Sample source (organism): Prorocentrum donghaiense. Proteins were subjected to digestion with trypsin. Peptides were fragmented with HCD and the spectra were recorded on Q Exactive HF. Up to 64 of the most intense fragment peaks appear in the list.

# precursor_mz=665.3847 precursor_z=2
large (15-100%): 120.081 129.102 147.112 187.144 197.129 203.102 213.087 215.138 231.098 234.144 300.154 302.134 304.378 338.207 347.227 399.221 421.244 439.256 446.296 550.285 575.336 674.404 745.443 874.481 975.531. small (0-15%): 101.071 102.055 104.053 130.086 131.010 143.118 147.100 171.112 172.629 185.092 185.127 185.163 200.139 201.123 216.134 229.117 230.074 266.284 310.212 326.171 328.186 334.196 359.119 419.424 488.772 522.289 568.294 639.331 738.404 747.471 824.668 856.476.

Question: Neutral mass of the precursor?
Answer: Neutral mass: 1328.755 Da; formula: (m/z − 1.00728) × 2.

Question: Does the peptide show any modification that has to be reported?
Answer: No, none.

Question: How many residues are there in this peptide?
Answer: Residues: 12.

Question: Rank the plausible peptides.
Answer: QLLTEAVEVLSK
Conf.: 0.99

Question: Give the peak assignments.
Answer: 745.443 (y7); 874.481 (y8); 234.144 (y2); 439.256 (b4-NH3); 674.404 (y6); 347.227 (y3); 975.531 (y9); 231.098 (int. TE); 197.129 (int. LT-H2O); 575.336 (y5); 338.207 (b3-NH3); 215.138 (int. LT); 147.112 (y1); 446.296 (y4); 203.102 (int. TE-CO); 187.144 (int. LT-CO); 213.087 (int. TE-H2O); 302.134 (int. TEA); 129.102 (y1-H2O); 399.221 (int. AVEV); 300.154 (int. EAV); 639.331 (b6-NH3); 229.117 (int. VE); 101.071 (a1); 201.123 (int. LS); 102.055 (Imm-E); 171.112 (int. AV); 130.086 (y1-NH3); 568.294 (b5-NH3); 328.186 (int. VEV); 738.404 (b7-NH3); 856.476 (y8-H2O); 143.118 (int. AV-CO); 216.134 (y2-H2O)

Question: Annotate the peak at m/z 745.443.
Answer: m/z 745.443 represents y7, namely the last 7 residues (AVEVLSK), charge 1+.

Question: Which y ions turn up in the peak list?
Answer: y1, y2, y3, y4, y5, y6, y7, y8 and y9.